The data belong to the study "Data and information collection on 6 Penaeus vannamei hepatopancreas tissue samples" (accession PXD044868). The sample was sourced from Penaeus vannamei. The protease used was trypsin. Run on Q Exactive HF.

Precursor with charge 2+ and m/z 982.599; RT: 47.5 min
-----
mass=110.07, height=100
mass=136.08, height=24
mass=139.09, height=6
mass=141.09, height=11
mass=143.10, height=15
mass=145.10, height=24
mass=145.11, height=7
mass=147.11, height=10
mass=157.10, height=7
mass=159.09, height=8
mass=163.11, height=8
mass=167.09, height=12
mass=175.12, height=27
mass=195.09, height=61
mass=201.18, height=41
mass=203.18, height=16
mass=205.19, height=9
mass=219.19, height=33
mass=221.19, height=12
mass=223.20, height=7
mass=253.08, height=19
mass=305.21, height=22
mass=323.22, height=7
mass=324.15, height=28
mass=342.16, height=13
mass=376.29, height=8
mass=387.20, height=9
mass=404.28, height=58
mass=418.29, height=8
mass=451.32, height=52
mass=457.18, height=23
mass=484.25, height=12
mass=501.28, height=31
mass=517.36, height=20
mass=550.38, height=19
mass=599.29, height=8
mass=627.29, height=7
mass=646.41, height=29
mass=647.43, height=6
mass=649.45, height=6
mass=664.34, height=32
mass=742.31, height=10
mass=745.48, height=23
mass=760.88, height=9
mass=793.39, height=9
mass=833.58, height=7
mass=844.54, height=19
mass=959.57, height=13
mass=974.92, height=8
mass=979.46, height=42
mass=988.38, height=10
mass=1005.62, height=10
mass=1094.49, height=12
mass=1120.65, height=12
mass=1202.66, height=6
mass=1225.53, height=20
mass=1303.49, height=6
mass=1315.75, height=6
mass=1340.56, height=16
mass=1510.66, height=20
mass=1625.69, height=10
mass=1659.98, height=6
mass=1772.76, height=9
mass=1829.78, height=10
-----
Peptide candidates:
#1 [+304.2054]-VIEVVN[+0.9840]GDALVVK[+304.2054] | high, 99%
Theoretical neutral mass: 1963.1815 Da
Explained intensity: 25%
Bond coverage: 11 of 12
Source protein: Staphylococcal nuclease domain-containing protein 1 (C7M84_008091, A0A423TAD8)
Organism: Penaeus vannamei
Order not shown by the fragments: G7-D8
Interpreted peaks: 404.28 = b1; 451.32 = y1; 646.41 = b3; 745.48 = b4; 517.36 = b2; 844.54 = b5; 550.38 = y2; 959.57 = b6; 1120.65 = y8; 1005.62 = y7; 376.29 = a1; 833.58 = y5; 1202.66 = b9; 649.45 = y3; 1315.75 = b10